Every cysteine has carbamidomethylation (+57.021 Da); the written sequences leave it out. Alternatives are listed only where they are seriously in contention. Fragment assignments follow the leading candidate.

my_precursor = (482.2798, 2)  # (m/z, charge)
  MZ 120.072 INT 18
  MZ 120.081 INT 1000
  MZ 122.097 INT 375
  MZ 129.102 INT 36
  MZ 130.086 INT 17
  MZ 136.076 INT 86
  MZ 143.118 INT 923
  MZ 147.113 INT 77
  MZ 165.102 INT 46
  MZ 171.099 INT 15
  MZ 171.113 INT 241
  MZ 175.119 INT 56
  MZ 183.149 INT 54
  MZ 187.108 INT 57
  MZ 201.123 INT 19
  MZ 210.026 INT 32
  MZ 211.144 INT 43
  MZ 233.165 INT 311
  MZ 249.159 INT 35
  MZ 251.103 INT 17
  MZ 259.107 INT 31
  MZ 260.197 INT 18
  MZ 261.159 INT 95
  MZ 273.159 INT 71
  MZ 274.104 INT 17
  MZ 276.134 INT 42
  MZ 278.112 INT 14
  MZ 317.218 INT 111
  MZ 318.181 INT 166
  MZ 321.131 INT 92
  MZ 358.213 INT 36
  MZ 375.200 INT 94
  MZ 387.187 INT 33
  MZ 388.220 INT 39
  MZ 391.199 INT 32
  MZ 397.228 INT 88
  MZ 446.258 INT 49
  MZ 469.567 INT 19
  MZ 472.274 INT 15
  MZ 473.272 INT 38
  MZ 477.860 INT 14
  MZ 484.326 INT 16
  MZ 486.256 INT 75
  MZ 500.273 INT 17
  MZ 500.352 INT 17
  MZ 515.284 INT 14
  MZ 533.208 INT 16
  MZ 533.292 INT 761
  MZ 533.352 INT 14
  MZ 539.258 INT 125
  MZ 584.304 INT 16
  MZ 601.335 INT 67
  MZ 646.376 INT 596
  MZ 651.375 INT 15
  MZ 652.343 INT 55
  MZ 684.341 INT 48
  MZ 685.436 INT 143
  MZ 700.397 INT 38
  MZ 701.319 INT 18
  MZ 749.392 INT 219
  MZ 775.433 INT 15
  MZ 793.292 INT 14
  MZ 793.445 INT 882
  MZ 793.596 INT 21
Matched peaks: y1 +K (147.113), y2 +L (260.197), y3 +G (317.218), y4 +E (446.258), y5 +S (533.292), y6 +L (646.376), y7 +F (793.445), y7 2+ (397.228), b2 +GL (171.113), b3 +F (318.181), y1-H2O (129.102), y1-NH3 (130.086), y5-H2O (515.284), y7-H2O (775.433), y7-H2O 2+ (388.220), a2 (143.118), parent-H2O 2+ (473.272), int. LS (201.123), int. LF-CO (233.165), int. LF (261.159), int. SEG (274.104), int. LSEG (387.187), immonium F (120.081)
Proposed peptide: GLFLSEGLK (very strong, 99%)
PTMs: none
Theoretical neutral mass: 962.5437 Da
Mass error: +1.4 ppm
Intensity explained: 71%
Protein's organism: Homo sapiens
Specificity: one end was not made by the enzyme
Stretches of unproven order: G1-L2

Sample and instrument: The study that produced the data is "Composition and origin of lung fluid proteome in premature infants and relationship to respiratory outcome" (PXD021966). The specimen is from Homo sapiens. Sample details: material: tracheal aspirate; clinical group: intubated premature infant with lung injury. Digestion was done with trypsin. Spectra were recorded on Q Exactive using HCD fragmentation.